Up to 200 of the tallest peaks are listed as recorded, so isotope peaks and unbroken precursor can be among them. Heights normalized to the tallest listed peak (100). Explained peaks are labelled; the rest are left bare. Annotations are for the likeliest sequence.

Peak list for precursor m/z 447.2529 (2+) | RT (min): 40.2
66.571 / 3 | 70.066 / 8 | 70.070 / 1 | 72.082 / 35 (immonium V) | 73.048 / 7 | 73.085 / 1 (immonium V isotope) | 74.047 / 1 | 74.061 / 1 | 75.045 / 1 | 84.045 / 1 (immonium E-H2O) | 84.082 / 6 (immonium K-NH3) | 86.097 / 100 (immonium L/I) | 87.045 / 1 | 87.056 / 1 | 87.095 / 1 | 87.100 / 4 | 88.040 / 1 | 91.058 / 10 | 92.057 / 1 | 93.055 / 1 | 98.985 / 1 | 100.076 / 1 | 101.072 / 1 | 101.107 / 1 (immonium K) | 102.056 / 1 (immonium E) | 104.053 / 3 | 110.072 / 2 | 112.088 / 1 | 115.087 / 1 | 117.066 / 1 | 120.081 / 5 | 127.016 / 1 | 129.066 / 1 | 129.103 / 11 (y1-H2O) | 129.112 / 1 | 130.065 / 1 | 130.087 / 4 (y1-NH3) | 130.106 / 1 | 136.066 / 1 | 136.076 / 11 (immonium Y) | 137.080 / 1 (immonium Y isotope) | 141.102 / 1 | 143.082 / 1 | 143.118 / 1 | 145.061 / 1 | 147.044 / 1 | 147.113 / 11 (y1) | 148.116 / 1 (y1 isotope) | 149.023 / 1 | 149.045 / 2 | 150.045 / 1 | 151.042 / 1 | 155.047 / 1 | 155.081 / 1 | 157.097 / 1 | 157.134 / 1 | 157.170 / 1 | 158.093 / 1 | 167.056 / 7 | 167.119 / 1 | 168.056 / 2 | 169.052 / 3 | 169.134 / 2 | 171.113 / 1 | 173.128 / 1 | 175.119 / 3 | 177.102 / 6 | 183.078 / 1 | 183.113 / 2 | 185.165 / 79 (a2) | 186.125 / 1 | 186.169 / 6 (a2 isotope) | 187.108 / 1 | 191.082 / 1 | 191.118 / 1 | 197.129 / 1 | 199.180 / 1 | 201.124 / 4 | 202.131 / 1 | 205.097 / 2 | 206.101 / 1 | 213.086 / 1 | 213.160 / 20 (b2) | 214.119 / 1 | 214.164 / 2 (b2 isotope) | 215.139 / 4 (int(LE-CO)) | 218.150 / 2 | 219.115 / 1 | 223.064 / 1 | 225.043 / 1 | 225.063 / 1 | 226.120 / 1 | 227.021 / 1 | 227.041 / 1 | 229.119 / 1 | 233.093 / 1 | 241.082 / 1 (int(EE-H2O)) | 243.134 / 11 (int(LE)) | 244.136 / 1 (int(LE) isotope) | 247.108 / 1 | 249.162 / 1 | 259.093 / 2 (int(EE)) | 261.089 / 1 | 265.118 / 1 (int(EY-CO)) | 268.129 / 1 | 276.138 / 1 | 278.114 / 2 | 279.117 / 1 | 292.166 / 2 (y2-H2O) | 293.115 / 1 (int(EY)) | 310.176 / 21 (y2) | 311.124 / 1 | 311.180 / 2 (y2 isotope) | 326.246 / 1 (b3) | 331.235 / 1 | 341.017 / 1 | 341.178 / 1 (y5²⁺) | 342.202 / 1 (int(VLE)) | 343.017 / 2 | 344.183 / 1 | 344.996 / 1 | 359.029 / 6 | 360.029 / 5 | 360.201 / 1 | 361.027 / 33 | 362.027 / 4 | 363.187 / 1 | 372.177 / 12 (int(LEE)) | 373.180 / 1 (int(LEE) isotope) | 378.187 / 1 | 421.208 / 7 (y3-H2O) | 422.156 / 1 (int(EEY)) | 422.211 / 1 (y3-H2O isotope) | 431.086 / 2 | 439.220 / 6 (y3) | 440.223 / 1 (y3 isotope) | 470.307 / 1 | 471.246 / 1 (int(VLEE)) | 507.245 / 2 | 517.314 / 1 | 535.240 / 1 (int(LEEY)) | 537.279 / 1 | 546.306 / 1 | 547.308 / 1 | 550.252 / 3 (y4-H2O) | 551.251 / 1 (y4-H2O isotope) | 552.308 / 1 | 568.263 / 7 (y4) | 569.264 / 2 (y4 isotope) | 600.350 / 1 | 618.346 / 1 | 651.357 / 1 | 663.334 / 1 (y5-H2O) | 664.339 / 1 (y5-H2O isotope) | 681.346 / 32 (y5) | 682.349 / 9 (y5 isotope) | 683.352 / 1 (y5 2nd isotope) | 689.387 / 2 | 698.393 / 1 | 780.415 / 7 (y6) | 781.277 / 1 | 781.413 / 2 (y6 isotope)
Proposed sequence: LVLEEYK (prob. 99%)
Mods: none
Formula: C42H68N8O13
Share of listed intensity explained: 71%
Bonds covered: 6 of 6
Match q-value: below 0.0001
Species: Paracoccus denitrificans
Another precursor seems to contribute: GFAAALTDK (2+, m/z 447.24): b2 205.097, y3 363.187, y5 547.308, y6 618.346, y7 689.387

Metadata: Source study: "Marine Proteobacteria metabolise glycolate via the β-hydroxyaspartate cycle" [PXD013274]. This sample is of Paracoccus denitrificans PD1222 origin. Sample conditions: strain: PD1222; material: cells; time: mid-exponential phase; extract: SDS lysate, tryptic peptides (SP3). The protein sample was treated with trypsin for digestion. Which instrument? Q Exactive.